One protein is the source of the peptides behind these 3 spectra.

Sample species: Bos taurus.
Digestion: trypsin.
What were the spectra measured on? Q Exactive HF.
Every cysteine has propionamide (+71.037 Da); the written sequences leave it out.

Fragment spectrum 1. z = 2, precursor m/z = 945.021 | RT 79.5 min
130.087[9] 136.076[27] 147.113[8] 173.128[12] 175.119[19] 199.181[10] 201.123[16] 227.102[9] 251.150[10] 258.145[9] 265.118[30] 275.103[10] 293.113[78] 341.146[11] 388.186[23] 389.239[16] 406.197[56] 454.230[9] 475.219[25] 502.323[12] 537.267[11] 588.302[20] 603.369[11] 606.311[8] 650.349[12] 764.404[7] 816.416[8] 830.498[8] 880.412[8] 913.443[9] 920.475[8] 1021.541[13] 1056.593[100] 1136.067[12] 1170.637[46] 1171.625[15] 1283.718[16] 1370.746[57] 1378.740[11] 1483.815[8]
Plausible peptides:
#1 EYLISLNPENLTILEK, probability 0.99
Peak labels:
130.087	y1-NH3+
136.076	Imm-Y
147.113	y1+
173.128	internal IS-CO
201.123	internal IS
227.102	internal PE
258.145	y2-H2O+
265.118	a2+
275.103	b2-H2O+
293.113	b2+
341.146	internal NPE
388.186	b3-H2O+
389.239	y3+
406.197	b3+
454.230	internal LNPE
502.323	y4+
588.302	b5-H2O+
603.369	y5+
606.311	b5+
816.416	b7-NH3+
830.498	y7+
1056.593	y9+
1170.637	y10+
1283.718	y11+
1370.746	y12+

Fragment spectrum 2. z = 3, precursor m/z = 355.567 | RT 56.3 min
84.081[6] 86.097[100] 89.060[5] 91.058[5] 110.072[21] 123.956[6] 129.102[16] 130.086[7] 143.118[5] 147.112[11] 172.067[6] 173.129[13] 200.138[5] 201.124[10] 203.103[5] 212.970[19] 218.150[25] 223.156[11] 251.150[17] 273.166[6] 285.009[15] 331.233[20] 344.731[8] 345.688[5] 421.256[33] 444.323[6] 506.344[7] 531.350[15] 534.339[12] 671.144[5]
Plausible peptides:
#1 HLLGLSLIAK, probability 0.99
Peak labels:
84.081	Imm-K-NH3
86.097	Imm-L/I
110.072	Imm-H
129.102	y1-H2O+
130.086	y1-NH3+
147.112	y1+
200.138	y2-H2O+
201.124	y2-NH3+
218.150	y2+
223.156	a2+
251.150	b2+
331.233	y3+
421.256	b4+
444.323	y4+
506.344	a5+
531.350	y5+
534.339	b5+

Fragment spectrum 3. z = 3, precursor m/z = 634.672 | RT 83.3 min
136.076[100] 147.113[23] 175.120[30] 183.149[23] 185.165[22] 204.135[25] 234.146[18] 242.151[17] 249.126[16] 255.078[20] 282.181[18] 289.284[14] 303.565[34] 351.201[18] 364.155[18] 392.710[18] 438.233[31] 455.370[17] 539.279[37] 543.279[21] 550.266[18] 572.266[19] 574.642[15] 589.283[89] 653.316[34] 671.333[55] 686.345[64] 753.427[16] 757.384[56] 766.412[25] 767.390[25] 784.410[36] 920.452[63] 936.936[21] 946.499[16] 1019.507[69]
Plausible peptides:
#1 QVSDLQLVVYAFTSFGK, probability 0.99
Peak labels:
136.076	Imm-Y
147.113	y1+
204.135	y2+
242.151	internal LQ
351.201	y3+
438.233	y4+
539.279	y5+
543.279	b5+
653.316	b6-H2O+
671.333	b6+
686.345	y6+
757.384	y7+
766.412	b7-H2O+
767.390	b7-NH3+
784.410	b7+
920.452	y8+
1019.507	y9+

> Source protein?
Peroxisomal carnitine O-octanoyltransferase (CROT, O19094).

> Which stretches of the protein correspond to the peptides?
EYLISLNPENLTILEK (253-268), QVSDLQLVVYAFTSFGK (390-406), HLLGLSLIAK (506-515).

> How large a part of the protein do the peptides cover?
43/612 residues (7%).